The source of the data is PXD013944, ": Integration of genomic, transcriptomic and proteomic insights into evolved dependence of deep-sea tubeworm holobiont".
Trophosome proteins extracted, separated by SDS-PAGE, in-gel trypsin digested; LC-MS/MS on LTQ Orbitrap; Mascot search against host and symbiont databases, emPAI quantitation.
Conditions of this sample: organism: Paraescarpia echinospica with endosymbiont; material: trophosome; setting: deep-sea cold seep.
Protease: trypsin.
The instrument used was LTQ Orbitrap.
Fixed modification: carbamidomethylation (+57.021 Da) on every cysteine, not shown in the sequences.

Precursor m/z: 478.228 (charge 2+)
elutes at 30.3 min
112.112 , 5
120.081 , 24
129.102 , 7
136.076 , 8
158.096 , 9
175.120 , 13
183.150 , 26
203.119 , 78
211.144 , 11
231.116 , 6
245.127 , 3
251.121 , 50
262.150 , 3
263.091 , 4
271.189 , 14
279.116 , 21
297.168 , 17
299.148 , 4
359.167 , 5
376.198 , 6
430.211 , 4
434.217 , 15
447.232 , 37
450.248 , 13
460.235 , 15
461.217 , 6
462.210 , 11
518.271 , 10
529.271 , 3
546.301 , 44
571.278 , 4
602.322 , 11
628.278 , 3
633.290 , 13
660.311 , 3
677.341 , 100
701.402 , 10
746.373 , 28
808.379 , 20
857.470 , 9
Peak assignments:
175.120 → y1
262.150 → y2
376.198 → y3
447.232 → y4
546.301 → y5
677.341 → y6
808.379 → y7
279.116 → b2
245.127 → y2-NH3
359.167 → y3-NH3
430.211 → y4-NH3
529.271 → y5-NH3
660.311 → y6-NH3
251.121 → a2
231.116 → internal MV
263.091 → internal MM
120.081 → imm(F)
Hits:
1. FMMVANSR, 99%
Mods: none; Molecular formula: C40H66N12O11S2; Monoisotopic mass: 954.4415 Da; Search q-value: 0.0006; Order not fixed by the main ion series: none